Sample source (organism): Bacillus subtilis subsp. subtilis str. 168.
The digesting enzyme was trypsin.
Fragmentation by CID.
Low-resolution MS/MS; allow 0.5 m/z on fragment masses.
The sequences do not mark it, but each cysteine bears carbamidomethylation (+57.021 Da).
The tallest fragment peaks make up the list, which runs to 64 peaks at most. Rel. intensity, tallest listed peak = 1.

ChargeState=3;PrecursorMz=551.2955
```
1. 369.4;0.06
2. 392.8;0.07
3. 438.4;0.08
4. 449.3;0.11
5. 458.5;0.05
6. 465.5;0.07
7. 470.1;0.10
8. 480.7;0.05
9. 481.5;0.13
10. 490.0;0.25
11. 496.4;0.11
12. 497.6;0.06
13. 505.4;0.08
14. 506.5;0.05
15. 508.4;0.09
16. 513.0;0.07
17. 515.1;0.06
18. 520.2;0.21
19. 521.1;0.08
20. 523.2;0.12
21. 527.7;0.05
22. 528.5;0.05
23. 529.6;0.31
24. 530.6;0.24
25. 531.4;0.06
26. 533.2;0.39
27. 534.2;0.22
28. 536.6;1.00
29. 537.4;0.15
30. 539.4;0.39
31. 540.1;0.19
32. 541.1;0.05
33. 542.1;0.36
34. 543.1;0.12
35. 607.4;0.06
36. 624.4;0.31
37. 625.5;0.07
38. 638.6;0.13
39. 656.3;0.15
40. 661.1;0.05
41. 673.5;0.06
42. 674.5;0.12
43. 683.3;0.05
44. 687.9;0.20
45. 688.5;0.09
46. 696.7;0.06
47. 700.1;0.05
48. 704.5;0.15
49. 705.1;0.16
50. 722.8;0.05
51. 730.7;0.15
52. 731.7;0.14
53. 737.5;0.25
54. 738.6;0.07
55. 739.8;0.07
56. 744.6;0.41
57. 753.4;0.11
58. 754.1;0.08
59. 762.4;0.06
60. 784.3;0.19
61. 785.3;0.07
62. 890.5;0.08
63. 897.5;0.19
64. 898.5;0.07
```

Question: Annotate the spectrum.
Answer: {"y4": 496.4, "y5 +Q": 624.4, "y6 +L": 737.5, "y8^2+ +QL": 490.0, "y11^2+ +ARD": 661.1, "y12^2+ +S": 704.5, "b6": 674.5, "b8^2+ +QL": 458.5, "b6-H2O": 656.3, "b8-H2O^2+": 449.3, "b11-H2O^2+": 638.6, "b13-H2O^2+": 744.6, "y6 M+1": 738.6}

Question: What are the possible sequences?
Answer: EDSARDQLLQHVIK
Posterior probability: 99%

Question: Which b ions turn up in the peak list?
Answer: b6 and b8.